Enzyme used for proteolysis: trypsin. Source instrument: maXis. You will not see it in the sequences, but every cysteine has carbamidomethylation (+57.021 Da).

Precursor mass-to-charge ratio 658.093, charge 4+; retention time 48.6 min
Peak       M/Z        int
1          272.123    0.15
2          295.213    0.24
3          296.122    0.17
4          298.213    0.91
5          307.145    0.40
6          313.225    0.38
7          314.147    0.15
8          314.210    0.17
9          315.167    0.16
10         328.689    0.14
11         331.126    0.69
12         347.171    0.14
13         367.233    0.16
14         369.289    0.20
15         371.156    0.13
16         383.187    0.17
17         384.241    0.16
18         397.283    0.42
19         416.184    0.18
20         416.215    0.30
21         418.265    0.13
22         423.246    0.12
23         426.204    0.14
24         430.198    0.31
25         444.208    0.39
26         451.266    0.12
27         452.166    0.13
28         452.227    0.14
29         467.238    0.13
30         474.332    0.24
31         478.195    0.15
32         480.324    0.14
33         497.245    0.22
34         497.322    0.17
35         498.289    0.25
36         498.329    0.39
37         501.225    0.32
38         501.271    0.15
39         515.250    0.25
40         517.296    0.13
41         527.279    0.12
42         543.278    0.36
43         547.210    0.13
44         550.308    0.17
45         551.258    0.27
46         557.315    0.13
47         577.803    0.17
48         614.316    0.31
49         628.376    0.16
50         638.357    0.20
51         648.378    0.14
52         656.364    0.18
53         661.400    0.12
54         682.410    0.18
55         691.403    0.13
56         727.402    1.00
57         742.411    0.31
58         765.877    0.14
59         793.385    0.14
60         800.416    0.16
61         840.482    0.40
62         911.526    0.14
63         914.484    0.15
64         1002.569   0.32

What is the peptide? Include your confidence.
LALVTGGDIASTFDNPESVKLGHCK
Assignment confidence: confident
Other possibilities: none

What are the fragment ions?
m/z 307.145: y2 +CK
m/z 444.208: y3 +H
m/z 501.225: y4 +G
m/z 614.316: y5 +L
m/z 742.411: y6 +K
m/z 577.803: y10++
m/z 765.877: y13++ +FDN
m/z 298.213: b3 +LAL
m/z 397.283: b4 +V
m/z 498.329: b5 +T
m/z 727.402: b8 +GGD
m/z 840.482: b9 +I
m/z 911.526: b10 +A
m/z 480.324: b5-H2O
m/z 369.289: a4
m/z 314.210: LVT internal
m/z 315.167: VTGG internal
m/z 331.126: TGGD internal
m/z 478.195: TFDN internal

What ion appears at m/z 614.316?
The signal at m/z 614.316 is annotated y5: the last 5 residues (LGHCK), charge 1+.

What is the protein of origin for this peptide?
T-complex protein 1 subunit beta (LOC123449342, A0A8I6XSH5), residues 316 to 340; number of other genes with the same peptide: 1.

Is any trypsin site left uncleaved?
Yes: after K20 (1 in all).